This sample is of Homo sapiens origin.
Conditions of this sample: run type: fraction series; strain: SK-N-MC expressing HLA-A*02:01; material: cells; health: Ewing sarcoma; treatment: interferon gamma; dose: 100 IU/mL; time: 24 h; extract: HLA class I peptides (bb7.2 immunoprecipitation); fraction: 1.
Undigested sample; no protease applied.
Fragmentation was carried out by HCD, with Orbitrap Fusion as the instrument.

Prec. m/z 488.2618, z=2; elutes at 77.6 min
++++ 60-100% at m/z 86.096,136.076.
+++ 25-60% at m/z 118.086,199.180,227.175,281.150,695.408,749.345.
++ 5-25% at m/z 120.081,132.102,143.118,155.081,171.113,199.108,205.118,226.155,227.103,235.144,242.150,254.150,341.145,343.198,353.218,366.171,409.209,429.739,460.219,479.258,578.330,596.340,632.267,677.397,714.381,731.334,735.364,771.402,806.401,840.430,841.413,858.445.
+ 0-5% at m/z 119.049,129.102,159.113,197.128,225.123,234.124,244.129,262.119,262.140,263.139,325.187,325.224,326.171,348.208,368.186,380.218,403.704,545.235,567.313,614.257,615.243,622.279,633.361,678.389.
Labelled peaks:
y1 +V 118.09
y2 +S 205.12
y3 +G 262.14
y4 +F 409.21
y7 +PEN 749.35
b2 +IL 227.18
b5 +PEN 567.31
b6 +F 714.38
b7 +G 771.40
y3-18 244.13
y7-18 731.33
b8-18 840.43
b8-17 841.41
a2 199.18
p-18^2+ 479.26
int. PEN 341.15
int. PENFG 545.24
int. PENFGS 632.27
imm(L/I) 86.10
imm(F) 120.08
Best candidate: ILPENFGSV
Confidence: 0.99
Calculated monoisotopic mass: 974.5073 Da
Error: +1.8 ppm
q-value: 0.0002
From protein: Neuropeptide Y receptor type 5 (NPY5R, Q15761)
Protein positions: 311-319
Species: Homo sapiens
Residues whose order the peaks leave open: P3-N5
Another precursor seems to contribute: QLTPGVVYV (2+, m/z 488.28): b2 242.15, y2 281.15, b3 343.20, y3 380.22, b6 596.34, y6 633.36, b7 695.41